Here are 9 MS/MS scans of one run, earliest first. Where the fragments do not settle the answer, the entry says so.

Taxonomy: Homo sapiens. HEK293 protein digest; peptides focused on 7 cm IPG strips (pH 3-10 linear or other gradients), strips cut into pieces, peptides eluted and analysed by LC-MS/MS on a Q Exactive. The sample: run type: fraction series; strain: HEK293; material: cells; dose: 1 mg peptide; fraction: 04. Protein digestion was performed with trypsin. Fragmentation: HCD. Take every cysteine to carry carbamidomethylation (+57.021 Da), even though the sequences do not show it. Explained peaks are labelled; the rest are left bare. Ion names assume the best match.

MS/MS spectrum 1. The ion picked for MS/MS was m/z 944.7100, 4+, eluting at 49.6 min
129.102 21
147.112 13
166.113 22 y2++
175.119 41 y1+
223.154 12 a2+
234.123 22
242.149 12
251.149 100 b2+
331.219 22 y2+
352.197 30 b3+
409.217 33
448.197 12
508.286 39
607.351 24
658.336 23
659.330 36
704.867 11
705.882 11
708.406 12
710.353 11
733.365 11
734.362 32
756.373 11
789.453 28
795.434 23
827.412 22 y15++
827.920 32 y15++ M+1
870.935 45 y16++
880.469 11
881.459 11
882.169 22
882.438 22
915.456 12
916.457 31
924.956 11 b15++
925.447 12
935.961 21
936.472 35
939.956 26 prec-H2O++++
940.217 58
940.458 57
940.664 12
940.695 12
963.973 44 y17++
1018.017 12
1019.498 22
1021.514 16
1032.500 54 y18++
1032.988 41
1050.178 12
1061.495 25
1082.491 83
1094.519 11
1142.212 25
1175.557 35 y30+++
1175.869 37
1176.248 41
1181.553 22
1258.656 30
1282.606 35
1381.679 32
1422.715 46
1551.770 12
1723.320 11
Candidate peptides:
- LHTFESHKDEIFQVHWSPHNETILASSGTDRR isolated at M+1 (confidence 85%)
- LHTFESHKDEIFQ[Deamidated]VHWSPHNETILASSGTDRR (confidence 5%)
The extra dalton could be deamidation or an isotope peak.
Modifications: none | Bonds covered: 8 of 31 | Residues the ladder does not order: L1-H2, F4-V14, P18-D30

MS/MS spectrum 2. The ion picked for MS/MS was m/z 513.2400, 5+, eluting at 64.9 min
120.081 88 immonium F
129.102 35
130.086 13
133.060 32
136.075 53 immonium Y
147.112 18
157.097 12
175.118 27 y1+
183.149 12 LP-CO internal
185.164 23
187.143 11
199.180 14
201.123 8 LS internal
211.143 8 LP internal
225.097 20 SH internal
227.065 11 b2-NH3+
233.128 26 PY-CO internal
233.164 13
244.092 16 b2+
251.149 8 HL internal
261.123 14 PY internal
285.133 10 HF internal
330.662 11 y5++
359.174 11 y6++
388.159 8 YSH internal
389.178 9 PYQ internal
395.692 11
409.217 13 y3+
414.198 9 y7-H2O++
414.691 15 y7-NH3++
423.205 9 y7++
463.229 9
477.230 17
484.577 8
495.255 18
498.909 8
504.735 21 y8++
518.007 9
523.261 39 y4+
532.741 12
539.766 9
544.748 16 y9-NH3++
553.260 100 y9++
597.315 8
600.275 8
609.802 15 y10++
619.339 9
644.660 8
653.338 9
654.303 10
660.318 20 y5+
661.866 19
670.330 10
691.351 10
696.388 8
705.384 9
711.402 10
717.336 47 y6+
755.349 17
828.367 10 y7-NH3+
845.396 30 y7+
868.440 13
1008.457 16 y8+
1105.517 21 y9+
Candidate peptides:
- DQYSHLLSDHFLPYQGHNSFR isolated at M+1 (confidence 80%)
- DQ[Deamidated]YSHLLSDHFLPYQGHNSFR (confidence 10%)
The extra dalton could be deamidation or an isotope peak.

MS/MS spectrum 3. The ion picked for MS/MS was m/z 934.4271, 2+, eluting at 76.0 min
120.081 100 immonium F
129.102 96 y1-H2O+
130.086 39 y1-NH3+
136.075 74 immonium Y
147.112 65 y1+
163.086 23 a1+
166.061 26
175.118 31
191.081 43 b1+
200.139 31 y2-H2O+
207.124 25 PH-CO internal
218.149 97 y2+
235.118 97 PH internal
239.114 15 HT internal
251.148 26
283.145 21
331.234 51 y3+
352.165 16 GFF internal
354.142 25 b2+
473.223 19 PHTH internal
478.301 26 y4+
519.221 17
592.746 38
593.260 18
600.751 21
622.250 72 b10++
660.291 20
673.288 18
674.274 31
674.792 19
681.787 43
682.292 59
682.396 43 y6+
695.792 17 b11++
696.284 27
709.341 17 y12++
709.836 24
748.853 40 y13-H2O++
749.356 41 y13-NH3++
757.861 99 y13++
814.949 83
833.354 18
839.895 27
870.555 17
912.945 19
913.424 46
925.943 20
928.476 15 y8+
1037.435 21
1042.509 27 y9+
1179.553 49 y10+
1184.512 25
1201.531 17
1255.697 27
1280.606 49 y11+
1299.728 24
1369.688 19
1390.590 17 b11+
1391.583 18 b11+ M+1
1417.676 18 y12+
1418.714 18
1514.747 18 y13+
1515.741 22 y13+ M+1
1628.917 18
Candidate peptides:
- [Carbamyl]-FYPHTHNMDGFFIAK (confidence 99%)
Modifications: carbamylation on the N-terminus | Bonds covered: 13 of 14 | Residues the ladder does not order: M8-D9

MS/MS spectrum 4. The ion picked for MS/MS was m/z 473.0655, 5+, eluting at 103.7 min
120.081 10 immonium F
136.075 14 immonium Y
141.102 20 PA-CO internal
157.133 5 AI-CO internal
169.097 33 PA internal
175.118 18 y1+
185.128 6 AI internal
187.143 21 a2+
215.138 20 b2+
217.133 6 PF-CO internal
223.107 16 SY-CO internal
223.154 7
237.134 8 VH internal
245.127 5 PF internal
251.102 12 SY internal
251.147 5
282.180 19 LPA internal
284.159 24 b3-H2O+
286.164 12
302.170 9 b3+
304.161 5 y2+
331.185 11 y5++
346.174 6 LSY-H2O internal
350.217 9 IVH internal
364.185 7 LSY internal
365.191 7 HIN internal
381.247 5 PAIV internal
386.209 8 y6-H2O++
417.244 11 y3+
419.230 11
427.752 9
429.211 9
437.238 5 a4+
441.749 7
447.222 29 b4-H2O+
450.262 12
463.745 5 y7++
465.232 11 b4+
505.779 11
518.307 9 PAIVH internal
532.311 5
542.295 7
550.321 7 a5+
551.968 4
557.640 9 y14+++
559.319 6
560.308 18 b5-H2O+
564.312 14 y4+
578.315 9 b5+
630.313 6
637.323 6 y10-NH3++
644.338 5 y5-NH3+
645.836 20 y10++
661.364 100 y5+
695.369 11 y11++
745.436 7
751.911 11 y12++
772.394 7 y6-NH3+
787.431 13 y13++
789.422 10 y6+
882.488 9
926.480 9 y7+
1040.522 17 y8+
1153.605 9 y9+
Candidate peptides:
- TLSYLLPAIVHINHQPFLER (confidence 99%)
Modifications: none | Bonds covered: 18 of 19 | Residues the ladder does not order: T1-L2

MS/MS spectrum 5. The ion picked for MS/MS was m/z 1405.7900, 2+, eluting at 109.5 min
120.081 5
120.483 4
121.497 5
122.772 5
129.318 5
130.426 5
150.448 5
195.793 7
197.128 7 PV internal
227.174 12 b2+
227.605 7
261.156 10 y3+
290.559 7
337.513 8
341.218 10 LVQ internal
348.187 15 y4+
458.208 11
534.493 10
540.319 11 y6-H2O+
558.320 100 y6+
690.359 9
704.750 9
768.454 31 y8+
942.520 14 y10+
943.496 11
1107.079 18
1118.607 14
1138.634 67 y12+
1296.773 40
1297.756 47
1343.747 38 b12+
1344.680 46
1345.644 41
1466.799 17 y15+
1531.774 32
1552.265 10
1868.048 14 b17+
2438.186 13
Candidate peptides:
- ILVQLSPHDNLILSQPVSSPLPLSGGK isolated at M+1 (confidence 90%)
Modifications: none | Bonds covered: 8 of 26 | Residues the ladder does not order: V3-I12, L13-Q15, P16-V17, P20-L21, P22-L23, G25-K27

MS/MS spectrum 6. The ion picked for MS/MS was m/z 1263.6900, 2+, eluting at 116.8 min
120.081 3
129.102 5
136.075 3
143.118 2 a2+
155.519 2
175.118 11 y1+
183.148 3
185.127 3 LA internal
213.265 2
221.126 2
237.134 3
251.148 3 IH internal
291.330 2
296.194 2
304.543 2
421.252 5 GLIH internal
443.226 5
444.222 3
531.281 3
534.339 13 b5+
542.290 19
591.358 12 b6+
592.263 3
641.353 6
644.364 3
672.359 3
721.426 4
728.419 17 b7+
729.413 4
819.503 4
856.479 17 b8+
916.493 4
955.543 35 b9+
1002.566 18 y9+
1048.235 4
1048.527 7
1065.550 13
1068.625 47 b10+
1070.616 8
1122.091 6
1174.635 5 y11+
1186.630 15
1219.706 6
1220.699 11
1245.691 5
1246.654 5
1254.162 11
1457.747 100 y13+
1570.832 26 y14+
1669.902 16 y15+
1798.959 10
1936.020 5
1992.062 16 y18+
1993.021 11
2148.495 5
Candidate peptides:
- IGLIHGHQVIPWGDMASLALLQR isolated at M+1 (confidence 90%)
Modifications: none | Bonds covered: 9 of 22 | Residues the ladder does not order: I1-H5, P11-W12, G13-D14, M15-Q22

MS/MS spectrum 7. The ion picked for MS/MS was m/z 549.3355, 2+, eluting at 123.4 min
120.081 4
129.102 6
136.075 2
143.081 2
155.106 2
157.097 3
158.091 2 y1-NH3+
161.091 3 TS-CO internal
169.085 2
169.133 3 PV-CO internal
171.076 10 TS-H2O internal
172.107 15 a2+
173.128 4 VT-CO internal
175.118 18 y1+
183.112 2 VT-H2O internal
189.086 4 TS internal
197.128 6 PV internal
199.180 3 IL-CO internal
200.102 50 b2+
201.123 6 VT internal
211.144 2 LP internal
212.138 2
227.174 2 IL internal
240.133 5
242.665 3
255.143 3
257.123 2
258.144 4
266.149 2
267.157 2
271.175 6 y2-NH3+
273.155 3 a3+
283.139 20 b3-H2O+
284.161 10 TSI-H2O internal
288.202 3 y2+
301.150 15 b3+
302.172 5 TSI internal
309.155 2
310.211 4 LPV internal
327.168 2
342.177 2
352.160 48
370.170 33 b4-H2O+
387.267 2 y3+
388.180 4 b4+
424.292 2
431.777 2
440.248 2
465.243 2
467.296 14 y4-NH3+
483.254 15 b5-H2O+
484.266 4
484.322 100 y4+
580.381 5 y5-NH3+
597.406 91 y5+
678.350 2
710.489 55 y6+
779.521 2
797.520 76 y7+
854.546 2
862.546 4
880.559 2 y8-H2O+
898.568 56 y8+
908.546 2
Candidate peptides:
- [Carbamyl]-GVTSILPVLR (confidence 99%)
Modifications: carbamylation on the N-terminus | Bonds covered: 8 of 9 | Residues the ladder does not order: G1-V2

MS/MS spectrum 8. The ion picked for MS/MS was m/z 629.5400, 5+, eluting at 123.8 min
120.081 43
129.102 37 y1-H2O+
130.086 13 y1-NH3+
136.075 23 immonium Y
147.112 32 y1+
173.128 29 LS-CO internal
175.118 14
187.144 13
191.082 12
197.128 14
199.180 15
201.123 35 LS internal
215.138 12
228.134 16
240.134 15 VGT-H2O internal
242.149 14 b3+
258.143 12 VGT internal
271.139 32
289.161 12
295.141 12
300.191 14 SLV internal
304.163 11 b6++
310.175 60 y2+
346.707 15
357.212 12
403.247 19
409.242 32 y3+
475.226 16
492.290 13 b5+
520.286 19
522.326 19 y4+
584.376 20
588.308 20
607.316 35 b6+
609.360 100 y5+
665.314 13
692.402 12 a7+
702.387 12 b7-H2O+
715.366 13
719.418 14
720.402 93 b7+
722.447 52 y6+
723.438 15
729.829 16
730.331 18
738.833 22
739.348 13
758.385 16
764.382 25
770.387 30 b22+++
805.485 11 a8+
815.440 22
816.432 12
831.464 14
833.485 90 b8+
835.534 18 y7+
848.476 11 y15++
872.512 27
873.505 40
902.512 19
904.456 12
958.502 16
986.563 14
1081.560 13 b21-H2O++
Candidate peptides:
- AGLLHN[Deamidated]ILPSQSTDLHHSVGTELLSLVYK (confidence 90%)
Modifications: deamidation on N6 | Bonds covered: 13 of 28 | Residues the ladder does not order: A1-L3, L4-H5, P9-D14, L15-E22

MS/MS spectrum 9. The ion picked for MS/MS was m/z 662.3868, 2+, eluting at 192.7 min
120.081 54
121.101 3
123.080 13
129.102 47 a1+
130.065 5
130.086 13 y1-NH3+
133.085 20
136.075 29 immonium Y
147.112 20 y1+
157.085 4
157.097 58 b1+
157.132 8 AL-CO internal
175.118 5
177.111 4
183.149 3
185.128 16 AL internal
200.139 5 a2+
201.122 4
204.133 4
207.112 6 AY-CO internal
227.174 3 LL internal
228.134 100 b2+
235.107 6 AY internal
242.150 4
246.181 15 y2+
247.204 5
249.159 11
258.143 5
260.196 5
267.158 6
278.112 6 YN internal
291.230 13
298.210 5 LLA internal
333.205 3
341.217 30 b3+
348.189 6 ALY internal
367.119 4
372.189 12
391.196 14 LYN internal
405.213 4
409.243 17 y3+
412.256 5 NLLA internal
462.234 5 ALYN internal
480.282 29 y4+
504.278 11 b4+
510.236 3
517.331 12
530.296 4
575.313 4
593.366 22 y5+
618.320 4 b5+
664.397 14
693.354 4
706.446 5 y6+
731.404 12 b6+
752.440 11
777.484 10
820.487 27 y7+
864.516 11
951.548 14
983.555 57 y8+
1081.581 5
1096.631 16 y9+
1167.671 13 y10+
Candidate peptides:
- [Carbamyl]-LALYNLLAYVK (confidence 99%)
Modifications: carbamylation on the N-terminus | Bonds covered: 10 of 10 | Residues the ladder does not order: none